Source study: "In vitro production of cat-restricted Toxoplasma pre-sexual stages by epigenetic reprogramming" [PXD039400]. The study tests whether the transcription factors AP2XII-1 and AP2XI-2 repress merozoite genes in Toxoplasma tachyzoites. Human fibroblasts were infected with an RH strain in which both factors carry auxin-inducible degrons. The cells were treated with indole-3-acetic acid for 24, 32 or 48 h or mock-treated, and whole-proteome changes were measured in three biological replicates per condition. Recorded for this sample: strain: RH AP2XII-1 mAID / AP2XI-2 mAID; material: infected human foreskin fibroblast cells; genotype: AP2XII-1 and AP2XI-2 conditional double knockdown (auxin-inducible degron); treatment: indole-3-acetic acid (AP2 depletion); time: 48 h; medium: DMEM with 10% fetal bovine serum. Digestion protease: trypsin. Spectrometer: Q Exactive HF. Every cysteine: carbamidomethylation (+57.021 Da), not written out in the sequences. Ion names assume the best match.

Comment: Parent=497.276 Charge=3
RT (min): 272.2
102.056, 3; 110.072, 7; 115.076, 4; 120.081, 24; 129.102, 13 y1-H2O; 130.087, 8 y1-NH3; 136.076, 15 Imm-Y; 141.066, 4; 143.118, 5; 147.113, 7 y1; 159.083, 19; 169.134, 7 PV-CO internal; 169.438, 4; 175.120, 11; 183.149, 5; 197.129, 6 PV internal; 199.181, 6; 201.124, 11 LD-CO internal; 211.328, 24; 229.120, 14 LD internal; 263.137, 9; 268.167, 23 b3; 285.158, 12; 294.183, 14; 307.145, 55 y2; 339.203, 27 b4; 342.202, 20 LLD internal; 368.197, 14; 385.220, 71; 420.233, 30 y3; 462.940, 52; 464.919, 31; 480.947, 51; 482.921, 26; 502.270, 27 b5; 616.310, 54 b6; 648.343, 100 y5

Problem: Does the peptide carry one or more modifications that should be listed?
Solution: Nope.

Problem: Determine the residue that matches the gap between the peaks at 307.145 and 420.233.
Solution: Peak-to-peak difference 113.088; matches leucine or isoleucine (L/I), residue mass 113.084.

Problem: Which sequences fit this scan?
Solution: {"APVAYNLLDLICK": "confident"}

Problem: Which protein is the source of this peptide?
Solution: RecQ-mediated genome instability protein 1 (BN1205_087270, B9QPW3, Toxoplasma gondii), residues 371 to 383.

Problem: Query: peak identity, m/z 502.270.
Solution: m/z 502.270 corresponds to b5, i.e. the first 5 residues (APVAY), charge 1+.